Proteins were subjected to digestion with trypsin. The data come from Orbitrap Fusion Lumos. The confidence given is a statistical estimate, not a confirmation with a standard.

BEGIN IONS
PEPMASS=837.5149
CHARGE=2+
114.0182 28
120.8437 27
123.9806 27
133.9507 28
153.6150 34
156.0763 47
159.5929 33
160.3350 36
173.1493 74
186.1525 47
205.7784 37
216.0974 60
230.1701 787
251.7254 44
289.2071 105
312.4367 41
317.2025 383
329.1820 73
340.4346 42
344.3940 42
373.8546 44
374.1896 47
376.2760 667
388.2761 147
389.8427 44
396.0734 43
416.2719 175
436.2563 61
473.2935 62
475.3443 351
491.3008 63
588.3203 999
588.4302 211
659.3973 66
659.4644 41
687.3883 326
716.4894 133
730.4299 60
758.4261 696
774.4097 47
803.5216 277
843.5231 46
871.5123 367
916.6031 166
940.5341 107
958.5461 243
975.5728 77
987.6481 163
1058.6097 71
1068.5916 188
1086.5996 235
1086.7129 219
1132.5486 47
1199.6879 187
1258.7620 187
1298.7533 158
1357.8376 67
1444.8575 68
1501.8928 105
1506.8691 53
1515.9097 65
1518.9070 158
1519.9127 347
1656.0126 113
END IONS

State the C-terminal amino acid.
Lysine, symbol K.

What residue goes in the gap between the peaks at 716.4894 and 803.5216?
The interval measures 87.0322 and matches serine (S), residue mass 87.0320.

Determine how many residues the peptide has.
It has 12 residues.

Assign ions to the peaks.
[(588.3203, "b4"), (230.1701, "intact tag"), (758.4261, "b6"), (376.2760, "y1"), (317.2025, "b1"), (871.5123, "b7"), (475.3443, "y2"), (687.3883, "b5"), (803.5216, "y5"), (958.5461, "b8"), (1086.5996, "b9"), (1086.7129, "y8"), (588.4302, "y3"), (1068.5916, "b9-H2O"), (1199.6879, "b10"), (1258.7620, "y10"), (416.2719, "b2"), (916.6031, "y6"), (987.6481, "y7"), (1298.7533, "b11"), (388.2761, "a2"), (716.4894, "y4"), (940.5341, "b8-H2O"), (289.2071, "a1"), (329.1820, "int. LSQ"), (1058.6097, "a9"), (1357.8376, "y11"), (659.3973, "a5"), (473.2935, "b3"), (216.0974, "int. SQ"), (730.4299, "a6")]

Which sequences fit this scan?
(+229.16)-SVGDVALSQIVK(+229.16)
ID confidence: very strong, 99%

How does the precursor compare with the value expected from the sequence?
m/z calculated: 837.5137. Resulting error: +1.4 ppm.

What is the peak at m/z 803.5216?
m/z 803.5216 represents y5, namely the last 5 residues (SQIVK), charge 1+.

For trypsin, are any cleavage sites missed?
It has none.